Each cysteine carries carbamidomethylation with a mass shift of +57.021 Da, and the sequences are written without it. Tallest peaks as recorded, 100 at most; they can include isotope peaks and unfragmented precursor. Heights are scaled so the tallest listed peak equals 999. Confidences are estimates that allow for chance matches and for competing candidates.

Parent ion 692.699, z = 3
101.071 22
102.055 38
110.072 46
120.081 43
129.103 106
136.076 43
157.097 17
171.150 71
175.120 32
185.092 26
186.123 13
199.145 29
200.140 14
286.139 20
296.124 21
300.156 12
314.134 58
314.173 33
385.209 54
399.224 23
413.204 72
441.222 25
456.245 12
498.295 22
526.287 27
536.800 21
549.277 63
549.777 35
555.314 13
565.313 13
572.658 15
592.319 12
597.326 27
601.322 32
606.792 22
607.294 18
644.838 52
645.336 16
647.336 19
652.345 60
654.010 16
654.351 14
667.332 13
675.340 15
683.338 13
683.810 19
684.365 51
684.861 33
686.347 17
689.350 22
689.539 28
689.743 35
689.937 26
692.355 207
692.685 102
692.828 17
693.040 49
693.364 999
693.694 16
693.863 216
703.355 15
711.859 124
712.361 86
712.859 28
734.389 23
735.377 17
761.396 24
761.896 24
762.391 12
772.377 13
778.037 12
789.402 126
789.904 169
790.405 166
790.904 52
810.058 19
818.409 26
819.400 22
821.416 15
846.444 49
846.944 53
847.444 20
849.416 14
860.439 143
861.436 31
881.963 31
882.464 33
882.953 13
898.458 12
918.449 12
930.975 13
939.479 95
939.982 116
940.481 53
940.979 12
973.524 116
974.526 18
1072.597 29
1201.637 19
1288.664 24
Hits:
- VVDALGVPIDGRGALSDHER (prob. 99%)
Modified residues: none
Calculated monoisotopic mass: 2075.0760 Da
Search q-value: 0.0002
Order taken from the database: P8-I9, G11-D17, H18-E19
Ion assignments: 102.055 [imm(E)], 110.072 [imm(H)], 171.150 [a2], 175.120 [y1], 199.145 [b2], 286.139 [int. VDA], 300.156 [int. DAL], 314.173 [b3], 385.209 [b4], 399.224 [int. VDAL], 441.222 [y3], 498.295 [b5], 549.277 [y10²⁺], 549.777 [y10²⁺ iso1], 555.314 [b6], 606.792 [y11²⁺], 607.294 [y11²⁺ iso1], 711.859 [y13²⁺], 712.361 [y13²⁺ iso1], 712.859 [y13²⁺ iso2], 761.396 [y14²⁺], 761.896 [y14²⁺ iso1], 762.391 [y14²⁺ iso2], 789.904 [y15²⁺], 790.405 [y15²⁺ iso1], 790.904 [y15²⁺ iso2], 846.444 [y16²⁺], 846.944 [y16²⁺ iso1], 847.444 [y16²⁺ iso2], 881.963 [y17²⁺], 882.464 [y17²⁺ iso1], 939.479 [y18²⁺], 939.982 [y18²⁺ iso1], 940.481 [y18²⁺ iso2], 940.979 [y18²⁺ iso3]

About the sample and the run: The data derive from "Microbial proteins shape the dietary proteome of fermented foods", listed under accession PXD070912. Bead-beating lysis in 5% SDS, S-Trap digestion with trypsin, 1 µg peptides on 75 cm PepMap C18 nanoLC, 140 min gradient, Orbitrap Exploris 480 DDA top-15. The sample: material: tempeh; extract: SDS lysate, S-Trap tryptic peptides. Cleavage enzyme: trypsin. Mass spectrometer Orbitrap Exploris 480, fragmentation HCD.